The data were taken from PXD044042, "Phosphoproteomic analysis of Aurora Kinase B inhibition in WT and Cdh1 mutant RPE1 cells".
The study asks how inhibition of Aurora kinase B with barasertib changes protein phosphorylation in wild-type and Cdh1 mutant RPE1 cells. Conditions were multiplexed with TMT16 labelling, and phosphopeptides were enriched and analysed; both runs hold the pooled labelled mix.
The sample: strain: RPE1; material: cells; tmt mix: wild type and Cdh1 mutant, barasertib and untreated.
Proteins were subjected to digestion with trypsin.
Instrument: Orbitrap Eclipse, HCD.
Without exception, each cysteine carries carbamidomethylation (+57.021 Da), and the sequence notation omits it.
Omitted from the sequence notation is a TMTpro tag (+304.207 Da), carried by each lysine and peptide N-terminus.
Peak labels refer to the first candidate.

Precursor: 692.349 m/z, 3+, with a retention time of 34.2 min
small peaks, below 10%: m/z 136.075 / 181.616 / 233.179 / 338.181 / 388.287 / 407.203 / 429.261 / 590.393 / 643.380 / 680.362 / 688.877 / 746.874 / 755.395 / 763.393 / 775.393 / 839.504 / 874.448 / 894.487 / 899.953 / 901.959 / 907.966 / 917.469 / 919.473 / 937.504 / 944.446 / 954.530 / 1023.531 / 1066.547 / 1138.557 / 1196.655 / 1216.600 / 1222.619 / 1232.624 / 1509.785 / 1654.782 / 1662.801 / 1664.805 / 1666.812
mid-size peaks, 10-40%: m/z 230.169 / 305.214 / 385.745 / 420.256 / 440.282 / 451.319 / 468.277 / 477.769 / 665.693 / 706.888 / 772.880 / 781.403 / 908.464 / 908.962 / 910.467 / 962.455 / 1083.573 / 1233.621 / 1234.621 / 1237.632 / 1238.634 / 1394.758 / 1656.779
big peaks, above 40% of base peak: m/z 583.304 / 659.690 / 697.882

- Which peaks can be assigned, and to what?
  y1 (451.319), y3^2 (385.745), y9^2 (746.874), b1 (468.277), b2 (583.304), b3 (680.362), b4 (781.403), b5 (894.487), b6 (1023.531), b7 (1138.557), y2-17 (590.393), y4-98 (839.504), y4-18 (919.473), y4-98^2 (420.256), y5-98 (954.530), y5-98^2 (477.769), y6-98 (1083.573), y7-98 (1196.655), y9-98 (1394.758), y9-98^2 (697.882), y10-98 (1509.785), y10-98^2 (755.395), b4-18 (763.393), a1 (440.282), p-98^3 (659.690), imm(Y) (136.075), tag ion (305.214)

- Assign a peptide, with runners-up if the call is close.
  YDPTIEDS[Phospho]YRK, 99%

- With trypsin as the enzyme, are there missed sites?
  Number missed: 1, directly after R10.

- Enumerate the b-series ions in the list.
  b1, b2, b3, b4, b5, b6 and b7.

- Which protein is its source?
  Ras-related protein Rap-1A (RAP1A, P62834), residues 32 to 42 (shared; other genes: 4).

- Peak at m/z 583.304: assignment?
  The peak at m/z 583.304 is b2: the first 2 residues (YD), charge 1+.